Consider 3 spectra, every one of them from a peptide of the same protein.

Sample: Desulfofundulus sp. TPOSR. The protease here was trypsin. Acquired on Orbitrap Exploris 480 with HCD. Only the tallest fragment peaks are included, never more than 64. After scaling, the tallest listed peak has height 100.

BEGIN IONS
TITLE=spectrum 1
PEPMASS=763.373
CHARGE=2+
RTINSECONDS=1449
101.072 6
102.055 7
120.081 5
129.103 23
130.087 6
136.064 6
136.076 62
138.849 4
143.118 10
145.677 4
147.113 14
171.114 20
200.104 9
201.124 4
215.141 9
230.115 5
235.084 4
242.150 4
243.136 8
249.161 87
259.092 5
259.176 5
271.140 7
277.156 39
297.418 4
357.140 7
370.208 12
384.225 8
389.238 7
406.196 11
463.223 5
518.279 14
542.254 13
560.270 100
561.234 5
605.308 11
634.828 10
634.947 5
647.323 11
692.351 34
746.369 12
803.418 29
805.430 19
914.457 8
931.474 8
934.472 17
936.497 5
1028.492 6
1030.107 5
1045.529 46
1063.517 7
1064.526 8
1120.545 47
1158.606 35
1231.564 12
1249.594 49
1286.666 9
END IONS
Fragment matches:
m/z 147.113: y1
m/z 389.238: y3
m/z 518.279: y4
m/z 605.308: y5
m/z 692.351: y6
m/z 805.430: y7
m/z 934.472: y8
m/z 1063.517: y9
m/z 1120.545: y10
m/z 1249.594: y11
m/z 277.156: b2
m/z 406.196: b3
m/z 463.223: b4
m/z 129.103: y1-H2O
m/z 130.087: y1-NH3
m/z 1231.564: y11-H2O
m/z 249.161: a2
m/z 201.124: internal LS
m/z 215.141: internal LE-CO
m/z 243.136: internal LE
m/z 259.092: internal EE
m/z 102.055: E immonium
m/z 136.076: Y immonium
m/z 1064.526: y9 isotope
First choice: YLEGEELSSEEIK
Confidence in the match: confident
Lower-ranked matches: none

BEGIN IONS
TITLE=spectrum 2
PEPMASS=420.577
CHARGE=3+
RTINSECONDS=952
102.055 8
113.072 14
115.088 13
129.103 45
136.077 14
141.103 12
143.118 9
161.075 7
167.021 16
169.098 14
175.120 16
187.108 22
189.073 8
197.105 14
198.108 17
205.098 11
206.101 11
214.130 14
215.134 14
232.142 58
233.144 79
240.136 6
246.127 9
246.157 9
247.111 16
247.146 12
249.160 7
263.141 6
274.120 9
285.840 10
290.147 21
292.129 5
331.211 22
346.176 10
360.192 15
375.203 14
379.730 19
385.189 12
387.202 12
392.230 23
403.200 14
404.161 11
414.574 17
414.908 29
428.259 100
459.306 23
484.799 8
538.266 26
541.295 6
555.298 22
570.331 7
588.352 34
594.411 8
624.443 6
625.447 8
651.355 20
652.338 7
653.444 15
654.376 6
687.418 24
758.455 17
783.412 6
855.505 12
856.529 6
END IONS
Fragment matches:
m/z 175.120: y1
m/z 331.211: y3
m/z 459.306: y4
m/z 588.352: y5
m/z 687.418: y6
m/z 758.455: y7
m/z 379.730: y7++
m/z 855.505: y8
m/z 428.259: y8++
m/z 285.840: y8+++
m/z 484.799: y9++
m/z 292.129: b2
m/z 570.331: y5-H2O
m/z 274.120: b2-H2O
m/z 387.202: b3-H2O
m/z 555.298: b5-H2O
m/z 783.412: b7-H2O
m/z 414.574: prec-H2O+++
m/z 102.055: E immonium
m/z 136.077: Y immonium
First choice: QYIPAVEKGVR
Confidence in the match: confident
Lower-ranked matches: none

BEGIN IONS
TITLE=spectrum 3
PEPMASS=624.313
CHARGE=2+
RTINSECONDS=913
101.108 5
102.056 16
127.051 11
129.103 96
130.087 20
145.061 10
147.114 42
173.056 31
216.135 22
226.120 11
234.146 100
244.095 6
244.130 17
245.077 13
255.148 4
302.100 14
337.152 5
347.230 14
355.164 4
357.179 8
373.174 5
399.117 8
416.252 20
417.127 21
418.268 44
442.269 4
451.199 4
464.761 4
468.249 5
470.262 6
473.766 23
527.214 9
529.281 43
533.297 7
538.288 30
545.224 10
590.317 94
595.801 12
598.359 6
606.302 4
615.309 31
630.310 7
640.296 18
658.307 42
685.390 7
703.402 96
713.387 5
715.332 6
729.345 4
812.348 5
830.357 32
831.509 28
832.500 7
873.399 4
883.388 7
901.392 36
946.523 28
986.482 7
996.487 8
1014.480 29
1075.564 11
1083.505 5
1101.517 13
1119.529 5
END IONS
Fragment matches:
m/z 147.114: y1
m/z 234.146: y2
m/z 347.230: y3
m/z 418.268: y4
m/z 533.297: y5
m/z 590.317: y6
m/z 703.402: y7
m/z 416.252: y8++
m/z 946.523: y9
m/z 473.766: y9++
m/z 1075.564: y10
m/z 538.288: y10++
m/z 595.801: y11++
m/z 173.056: b2
m/z 302.100: b3
m/z 417.127: b4
m/z 545.224: b5
m/z 658.307: b6
m/z 715.332: b7
m/z 830.357: b8
m/z 901.392: b9
m/z 451.199: b9++
m/z 1014.480: b10
m/z 1101.517: b11
m/z 129.103: y1-H2O
m/z 130.087: y1-NH3
m/z 216.135: y2-H2O
m/z 685.390: y7-H2O
m/z 464.761: y9-H2O++
m/z 529.281: y10-H2O++
m/z 399.117: b4-H2O
m/z 527.214: b5-H2O
m/z 640.296: b6-H2O
m/z 812.348: b8-H2O
m/z 883.388: b9-H2O
m/z 1083.505: b11-H2O
m/z 145.061: a2
m/z 630.310: a6
m/z 873.399: a9
m/z 986.482: a10
m/z 615.309: prec-H2O++
m/z 244.095: internal GDA
m/z 244.130: internal DK
m/z 245.077: internal DE
m/z 355.164: internal EDK-H2O
m/z 357.179: internal LGDA
m/z 373.174: internal EDK
m/z 101.108: K immonium
m/z 102.056: E immonium
First choice: GDEDKLGDALSK
Confidence in the match: confident
Lower-ranked matches: none

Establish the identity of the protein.
Elongation factor G (SAMN02745219_00901, A0A1M6DGA6, Desulfofundulus thermosubterraneus).

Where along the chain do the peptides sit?
YLEGEELSSEEIK (225-237), GDEDKLGDALSK (394-405), QYIPAVEKGVR (511-521).

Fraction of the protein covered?
Covered residues: 36/673 (5%).